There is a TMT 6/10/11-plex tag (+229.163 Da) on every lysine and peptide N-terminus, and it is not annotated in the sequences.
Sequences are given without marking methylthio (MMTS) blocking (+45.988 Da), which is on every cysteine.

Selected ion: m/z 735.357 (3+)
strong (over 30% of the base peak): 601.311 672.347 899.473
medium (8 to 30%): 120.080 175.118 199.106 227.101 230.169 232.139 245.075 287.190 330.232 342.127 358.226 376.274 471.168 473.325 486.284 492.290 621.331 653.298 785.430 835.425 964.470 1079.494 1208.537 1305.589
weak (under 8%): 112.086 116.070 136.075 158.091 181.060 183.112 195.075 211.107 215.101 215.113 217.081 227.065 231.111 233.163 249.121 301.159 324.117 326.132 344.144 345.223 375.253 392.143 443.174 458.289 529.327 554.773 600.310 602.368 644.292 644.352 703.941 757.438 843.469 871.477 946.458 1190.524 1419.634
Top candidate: GAQDALNPEDEVDEFLGR
Probability correct: 0.99
Modifications: only the fixed ones; Calculated monoisotopic mass: 2203.0596 Da; Cleavages seen: 16 of 17; Order taken from the database: V12-D13
What each peak is:
ion	m/z
y1	175.118
y2	232.139
y3	345.223
y4	492.290
y5	621.331
y7	835.425
y8	964.470
y9	1079.494
y10	1208.537
y11	1305.589
y11^2+	653.298
y12	1419.634
b1	287.190
b2	358.226
b3	486.284
b4	601.311
b5	672.347
b6	785.430
b7	899.473
y1-17	158.091
y2-17	215.113
y8-18	946.458
y10-18	1190.524
y11-18^2+	644.292
a2	330.232
a3	458.289
a5	644.352
a6	757.438
a7	871.477
internal PE-28	199.106
internal VD	215.101
internal ED-28	217.081
internal ED-18	227.065
internal PE	227.101
internal ED	245.075
internal PED-18	324.117
internal DEV-18	326.132
internal PED	342.127
internal DEV	344.144
internal DEF	392.143
internal PEDE	471.168
R-17 immonium	112.086
F immonium	120.080
tag ion	230.169

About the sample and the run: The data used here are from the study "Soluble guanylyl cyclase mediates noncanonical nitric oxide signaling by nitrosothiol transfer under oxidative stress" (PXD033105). Species listed for the study: Mus musculus and Rattus norvegicus. Enzyme used for proteolysis: trypsin. These spectra were measured on Q Exactive HF.